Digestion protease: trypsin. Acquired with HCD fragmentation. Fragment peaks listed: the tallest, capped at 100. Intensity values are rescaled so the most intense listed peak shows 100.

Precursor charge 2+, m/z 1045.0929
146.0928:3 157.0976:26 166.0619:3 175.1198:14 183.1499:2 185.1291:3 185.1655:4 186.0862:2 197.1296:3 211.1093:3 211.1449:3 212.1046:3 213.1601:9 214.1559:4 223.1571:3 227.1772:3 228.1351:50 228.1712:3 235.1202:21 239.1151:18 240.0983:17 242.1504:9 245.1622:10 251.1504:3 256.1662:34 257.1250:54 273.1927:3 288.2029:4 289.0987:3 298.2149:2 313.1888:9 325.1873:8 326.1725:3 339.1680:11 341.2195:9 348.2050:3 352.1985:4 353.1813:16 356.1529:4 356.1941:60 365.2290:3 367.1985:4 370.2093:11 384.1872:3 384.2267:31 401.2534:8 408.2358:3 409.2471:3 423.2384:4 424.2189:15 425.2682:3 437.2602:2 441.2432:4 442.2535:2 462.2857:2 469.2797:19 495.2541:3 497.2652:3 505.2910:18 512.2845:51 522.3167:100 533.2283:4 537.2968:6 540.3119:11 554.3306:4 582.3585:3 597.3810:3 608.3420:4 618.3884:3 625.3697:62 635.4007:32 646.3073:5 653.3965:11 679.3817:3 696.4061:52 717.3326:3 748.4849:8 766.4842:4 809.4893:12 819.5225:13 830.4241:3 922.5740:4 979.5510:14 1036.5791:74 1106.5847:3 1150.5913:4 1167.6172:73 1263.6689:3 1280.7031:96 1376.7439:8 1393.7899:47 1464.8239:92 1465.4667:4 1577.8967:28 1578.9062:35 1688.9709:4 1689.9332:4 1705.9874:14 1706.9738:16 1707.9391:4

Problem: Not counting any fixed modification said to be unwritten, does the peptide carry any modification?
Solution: Yes, the peptide bears carbamylation on the N-terminus and carbamidomethylation on C11.

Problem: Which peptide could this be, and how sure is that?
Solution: (+43.01)-IVQQIAILMGC(+57.02)AILPHLR
How sure: confident

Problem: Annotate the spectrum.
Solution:
m/z 157.0976: b1
m/z 175.1198: y1
m/z 183.1499: int(LP-CO)
m/z 185.1291: int(IA)
m/z 211.1449: int(LP)
m/z 214.1559: int(QI-CO)
m/z 223.1571: int(HL-CO)
m/z 227.1772: int(IL)
m/z 228.1351: int(VQ)
m/z 228.1712: a2
m/z 235.1202: int(PH)
m/z 242.1504: int(QI)
m/z 251.1504: int(HL)
m/z 256.1662: b2
m/z 257.1250: int(QQ)
m/z 288.2029: y2
m/z 289.0987: int(GC(+57.02)A)
m/z 298.2149: int(IAI)
m/z 313.1888: int(QIA)
m/z 348.2050: int(LPH)
m/z 356.1941: int(VQQ)
m/z 367.1985: b3-NH3
m/z 370.2093: int(QQI)
m/z 384.2267: b3
m/z 408.2358: y3-NH3
m/z 425.2682: y3
m/z 469.2797: int(VQQI)
m/z 495.2541: b4-NH3
m/z 505.2910: y4-NH3
m/z 512.2845: b4
m/z 522.3167: y4
m/z 608.3420: b5-NH3
m/z 625.3697: b5
m/z 635.4007: y5
m/z 679.3817: b6-NH3
m/z 696.4061: b6
m/z 748.4849: y6
m/z 809.4893: b7
m/z 819.5225: y7
m/z 922.5740: b8
m/z 979.5510: y8
m/z 1036.5791: y9
m/z 1150.5913: y10-NH3
m/z 1167.6172: y10
m/z 1263.6689: y11-NH3
m/z 1280.7031: y11
m/z 1393.7899: y12
m/z 1464.8239: y13
m/z 1577.8967: y14
m/z 1578.9062: y14 13C

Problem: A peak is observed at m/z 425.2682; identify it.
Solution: m/z 425.2682 corresponds to y3, i.e. the last 3 residues (HLR), charge 1+.

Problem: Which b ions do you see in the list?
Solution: b1, b2, b3, b4, b5, b6, b7 and b8.

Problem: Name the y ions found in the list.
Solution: y1, y2, y3, y4, y5, y6, y7, y8, y9, y10, y11, y12, y13 and y14.